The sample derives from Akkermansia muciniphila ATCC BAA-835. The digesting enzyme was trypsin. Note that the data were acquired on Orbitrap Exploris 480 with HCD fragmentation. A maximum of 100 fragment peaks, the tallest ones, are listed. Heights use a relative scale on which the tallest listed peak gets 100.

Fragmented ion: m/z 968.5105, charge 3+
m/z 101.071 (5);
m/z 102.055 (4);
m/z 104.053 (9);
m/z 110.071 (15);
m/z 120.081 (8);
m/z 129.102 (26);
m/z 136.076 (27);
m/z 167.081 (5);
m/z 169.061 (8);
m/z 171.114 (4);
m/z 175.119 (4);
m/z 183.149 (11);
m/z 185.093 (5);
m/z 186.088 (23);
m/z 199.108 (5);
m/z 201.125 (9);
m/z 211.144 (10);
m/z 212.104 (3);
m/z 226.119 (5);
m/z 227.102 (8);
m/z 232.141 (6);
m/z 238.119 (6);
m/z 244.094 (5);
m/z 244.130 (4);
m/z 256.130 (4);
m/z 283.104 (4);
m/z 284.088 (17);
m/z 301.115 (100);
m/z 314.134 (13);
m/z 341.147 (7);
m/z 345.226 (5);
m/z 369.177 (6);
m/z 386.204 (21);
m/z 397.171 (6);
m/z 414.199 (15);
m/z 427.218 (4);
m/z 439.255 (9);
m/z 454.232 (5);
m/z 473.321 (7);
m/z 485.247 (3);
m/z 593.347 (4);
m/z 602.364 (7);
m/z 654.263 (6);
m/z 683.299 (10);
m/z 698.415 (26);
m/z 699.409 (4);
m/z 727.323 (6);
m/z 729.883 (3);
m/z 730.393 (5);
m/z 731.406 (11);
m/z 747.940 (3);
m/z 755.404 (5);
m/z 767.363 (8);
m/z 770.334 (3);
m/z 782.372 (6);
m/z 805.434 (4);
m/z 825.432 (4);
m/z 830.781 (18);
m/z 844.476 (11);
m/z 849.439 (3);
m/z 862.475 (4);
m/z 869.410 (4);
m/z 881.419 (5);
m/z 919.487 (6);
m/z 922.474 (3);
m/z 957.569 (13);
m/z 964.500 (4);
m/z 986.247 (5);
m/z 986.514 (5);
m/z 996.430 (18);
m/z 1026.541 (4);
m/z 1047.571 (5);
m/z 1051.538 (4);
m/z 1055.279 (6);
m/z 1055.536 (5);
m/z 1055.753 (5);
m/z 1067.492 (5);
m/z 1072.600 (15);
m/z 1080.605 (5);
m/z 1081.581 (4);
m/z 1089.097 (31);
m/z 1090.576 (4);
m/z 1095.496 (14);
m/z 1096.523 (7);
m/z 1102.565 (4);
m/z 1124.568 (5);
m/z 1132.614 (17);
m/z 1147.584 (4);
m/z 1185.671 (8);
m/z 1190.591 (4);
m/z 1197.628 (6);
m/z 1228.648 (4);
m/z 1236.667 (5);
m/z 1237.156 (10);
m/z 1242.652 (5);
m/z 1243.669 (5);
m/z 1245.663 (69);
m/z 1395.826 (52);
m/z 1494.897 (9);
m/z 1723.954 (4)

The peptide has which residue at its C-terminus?
Arginine [R].

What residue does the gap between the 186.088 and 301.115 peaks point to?
The two peaks differ by 115.027; this matches aspartate (D), residue mass 115.027.

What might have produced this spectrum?
GQDLPESPNELNDVPLLDILEEKLGR (secure)

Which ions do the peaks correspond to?
* 301.12 = b3
* 1245.66 = y22++
* 1395.83 = y12
* 1089.10 = y19++
* 698.42 = y12++
* 186.09 = b2
* 386.20 = a4
* 1132.61 = y20++
* 284.09 = b3-NH3
* 1072.60 = y9
* 414.20 = b4
* 957.57 = y8
* 314.13 = PES internal
* 731.41 = y6
* 183.15 = LP-CO internal
* 1237.16 = y22-NH3++
* 211.14 = LP internal
* 683.30 = PNELND internal
* 439.26 = PLLD internal
* 1494.90 = y13
* 227.10 = PE internal
* 169.06 = b2-NH3
* 473.32 = y4
* 602.36 = y5
* 341.15 = PNE internal
* 232.14 = y2
* 397.17 = b4-NH3
* 727.32 = b7
* 244.09 = QD internal
* 1236.67 = y22-H2O++
* 167.08 = SP-H2O internal
* 345.23 = y3
* 454.23 = QDLP internal
* 101.07 = immonium Q
* 199.11 = PE-CO internal
* 185.09 = SP internal
* 171.11 = LG internal
* 102.06 = immonium E
* 593.35 = y10++
* 1723.95 = y15
* 175.12 = y1
* 427.22 = LPES internal
* 862.48 = y15++
* 283.10 = b3-H2O
* 212.10 = PN internal

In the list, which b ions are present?
b2, b3, b4 and b7.

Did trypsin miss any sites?
missed=1; after K23.